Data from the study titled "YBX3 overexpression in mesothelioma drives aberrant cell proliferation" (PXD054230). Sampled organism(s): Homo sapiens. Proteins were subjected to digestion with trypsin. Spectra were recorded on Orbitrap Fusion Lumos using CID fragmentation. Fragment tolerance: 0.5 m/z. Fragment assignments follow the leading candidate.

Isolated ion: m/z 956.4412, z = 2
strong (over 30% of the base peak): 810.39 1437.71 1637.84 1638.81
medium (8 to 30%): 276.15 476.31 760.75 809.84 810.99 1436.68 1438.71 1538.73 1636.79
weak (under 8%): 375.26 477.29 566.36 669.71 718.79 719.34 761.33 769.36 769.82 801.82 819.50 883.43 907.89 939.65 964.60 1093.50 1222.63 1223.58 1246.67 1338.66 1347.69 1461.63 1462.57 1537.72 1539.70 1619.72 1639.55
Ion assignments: y2 +QE (276.15); y3 +V (375.26); y4 +T (476.31); y7 +EDV (819.50); b2 +(tmtpro)-FN (566.36); b6 (964.60); b7 +E (1093.50); b8 +E (1222.63); b10 +DV (1436.68); b11 +T (1537.72); b12 +V (1636.79); b4-NH3 (761.33); b12-NH3 (1619.72); y4 M+1 (477.29)
Possible peptides:
1. (tmtpro)-FNPDGEEEDVTVQE - 99%
Molecular formula: C75[13C]7H123N17[15N]2O33
Monoisotopic mass: 1910.8706 Da
Explained intensity: 19%
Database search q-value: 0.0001
Protein match: Centrosomal protein of 170 kDa (CEP170, Q5SW79)
Residues: 1571-1584
Taxon: Homo sapiens
Precursor neutral mass: 1910.868 Da
Residues the ladder does not order: F1-N2, P3-E6, D9-V10, Q13-E14